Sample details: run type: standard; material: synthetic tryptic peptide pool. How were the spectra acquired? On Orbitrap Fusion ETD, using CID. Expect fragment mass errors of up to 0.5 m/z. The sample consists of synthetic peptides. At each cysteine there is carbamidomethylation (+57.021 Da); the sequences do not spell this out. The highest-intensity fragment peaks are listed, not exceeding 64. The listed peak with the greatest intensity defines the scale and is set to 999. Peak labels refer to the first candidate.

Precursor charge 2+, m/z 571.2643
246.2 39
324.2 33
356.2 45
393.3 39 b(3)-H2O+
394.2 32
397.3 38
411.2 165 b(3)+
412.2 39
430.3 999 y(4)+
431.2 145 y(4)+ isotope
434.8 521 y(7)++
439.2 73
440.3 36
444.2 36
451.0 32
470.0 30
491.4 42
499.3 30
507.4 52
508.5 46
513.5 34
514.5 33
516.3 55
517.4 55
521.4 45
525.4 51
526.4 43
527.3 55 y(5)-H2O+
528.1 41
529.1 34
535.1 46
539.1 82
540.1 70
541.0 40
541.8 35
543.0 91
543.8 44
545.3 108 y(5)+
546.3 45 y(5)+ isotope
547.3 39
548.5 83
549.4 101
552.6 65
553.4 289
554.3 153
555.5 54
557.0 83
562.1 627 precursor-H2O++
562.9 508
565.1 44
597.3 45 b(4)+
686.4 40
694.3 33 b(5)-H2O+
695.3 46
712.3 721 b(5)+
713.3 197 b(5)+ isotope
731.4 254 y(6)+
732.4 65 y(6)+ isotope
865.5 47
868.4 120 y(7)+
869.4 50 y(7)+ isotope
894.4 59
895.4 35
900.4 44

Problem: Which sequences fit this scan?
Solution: CLHWDPSAR
Confidence in the match: very strong

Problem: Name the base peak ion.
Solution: m/z: 430.3 | Ion: y(4)+ | Description: the last 4 residues (PSAR), charge 1+

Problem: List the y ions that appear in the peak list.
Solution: y4, y5, y6 and y7.

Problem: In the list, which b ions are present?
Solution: b3, b4 and b5.